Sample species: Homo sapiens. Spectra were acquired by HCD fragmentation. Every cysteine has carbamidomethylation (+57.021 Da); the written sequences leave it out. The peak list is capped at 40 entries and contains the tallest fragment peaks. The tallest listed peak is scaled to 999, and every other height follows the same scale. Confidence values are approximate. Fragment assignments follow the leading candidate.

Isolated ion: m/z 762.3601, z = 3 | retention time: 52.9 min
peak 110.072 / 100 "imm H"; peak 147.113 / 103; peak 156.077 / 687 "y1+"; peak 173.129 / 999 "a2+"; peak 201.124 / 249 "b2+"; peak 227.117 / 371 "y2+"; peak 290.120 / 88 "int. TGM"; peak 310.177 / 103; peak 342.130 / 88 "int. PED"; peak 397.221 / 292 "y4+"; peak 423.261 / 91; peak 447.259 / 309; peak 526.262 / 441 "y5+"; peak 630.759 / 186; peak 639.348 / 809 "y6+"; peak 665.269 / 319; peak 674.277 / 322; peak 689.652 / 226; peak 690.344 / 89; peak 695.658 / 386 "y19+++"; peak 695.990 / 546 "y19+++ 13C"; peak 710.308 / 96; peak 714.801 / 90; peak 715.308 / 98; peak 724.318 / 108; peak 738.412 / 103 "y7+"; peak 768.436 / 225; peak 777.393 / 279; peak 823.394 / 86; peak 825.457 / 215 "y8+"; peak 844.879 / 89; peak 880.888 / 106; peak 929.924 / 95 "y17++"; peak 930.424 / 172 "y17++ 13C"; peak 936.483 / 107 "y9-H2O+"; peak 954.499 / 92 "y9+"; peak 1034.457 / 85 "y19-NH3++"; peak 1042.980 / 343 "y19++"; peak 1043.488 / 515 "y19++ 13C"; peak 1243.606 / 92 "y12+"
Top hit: SLPEDENKETGMESVIEAVAH (prob. 99%)
Molecular formula: C95H153N25O38S | Monoisotopic mass: 2284.0529 Da | Measured neutral mass: 2284.058 Da